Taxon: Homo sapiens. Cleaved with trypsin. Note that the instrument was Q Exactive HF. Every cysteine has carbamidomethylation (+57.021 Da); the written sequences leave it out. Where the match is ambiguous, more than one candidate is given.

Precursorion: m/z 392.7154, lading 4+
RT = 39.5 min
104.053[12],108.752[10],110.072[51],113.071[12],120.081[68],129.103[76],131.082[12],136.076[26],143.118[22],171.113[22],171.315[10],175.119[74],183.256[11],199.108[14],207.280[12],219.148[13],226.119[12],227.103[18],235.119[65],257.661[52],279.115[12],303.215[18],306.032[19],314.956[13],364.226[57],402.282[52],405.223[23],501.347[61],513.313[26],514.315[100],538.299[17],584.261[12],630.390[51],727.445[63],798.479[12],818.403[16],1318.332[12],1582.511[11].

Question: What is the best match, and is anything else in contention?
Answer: VGTPHFMAPEVVKR (0.99)

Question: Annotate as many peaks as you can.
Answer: 104.053 is imm. M, 110.072 is imm. H, 120.081 is imm. F, 129.103 is a2, 171.113 is TP-CO internal, 175.119 is y1, 199.108 is TP internal, 227.103 is PE internal, 235.119 is PH internal, 279.115 is FM internal, 303.215 is y2, 364.226 is y6^2, 402.282 is y3, 405.223 is y10^3, 501.347 is y4, 584.261 is PHFMA internal, 630.390 is y5, 727.445 is y6, 798.479 is y7

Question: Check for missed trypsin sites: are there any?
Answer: missed=1; after K13.

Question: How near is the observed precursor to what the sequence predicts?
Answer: The calculated m/z comes out at 392.7158, for an error of -1.0 ppm.

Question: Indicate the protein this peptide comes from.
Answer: Peripheral plasma membrane protein CASK (CASK, O14936), residues 180 to 193.